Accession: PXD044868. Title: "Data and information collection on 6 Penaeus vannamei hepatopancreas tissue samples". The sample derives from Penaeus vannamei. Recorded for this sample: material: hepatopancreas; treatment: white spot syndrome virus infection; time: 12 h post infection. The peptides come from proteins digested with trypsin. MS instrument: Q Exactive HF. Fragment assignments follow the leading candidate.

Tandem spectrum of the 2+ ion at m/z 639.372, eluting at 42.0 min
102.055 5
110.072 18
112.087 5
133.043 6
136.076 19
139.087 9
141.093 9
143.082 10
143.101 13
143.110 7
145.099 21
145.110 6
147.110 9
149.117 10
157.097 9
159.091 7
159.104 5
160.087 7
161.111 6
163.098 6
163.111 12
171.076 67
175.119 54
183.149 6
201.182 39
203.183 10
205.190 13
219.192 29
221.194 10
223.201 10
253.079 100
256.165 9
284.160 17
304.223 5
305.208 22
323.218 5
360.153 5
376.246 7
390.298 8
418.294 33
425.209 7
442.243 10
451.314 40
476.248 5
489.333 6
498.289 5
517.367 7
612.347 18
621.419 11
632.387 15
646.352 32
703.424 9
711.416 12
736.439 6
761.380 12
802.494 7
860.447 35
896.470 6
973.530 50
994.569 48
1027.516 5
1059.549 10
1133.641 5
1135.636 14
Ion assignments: 175.119 -> y1 +R, 476.248 -> y4 +VSD, 646.352 -> y6 +AV, 761.380 -> y7 +N[Deamidated], 860.447 -> y8 +V, 418.294 -> b1 +[iTRAQ8plex]-I, 517.367 -> b2 +V, 632.387 -> b3 +N[Deamidated], 703.424 -> b4 +A, 802.494 -> b5 +V, 360.153 -> y3-NH3, 390.298 -> a1, 112.087 -> imm(R-NH3)
Suggested sequence: [iTRAQ8plex]-IVN[Deamidated]AVVSDR
Chance of being right: 99%
Monoisotopic mass: 1276.7294 Da | Intensity explained: 22% | Bond coverage: 6 of 8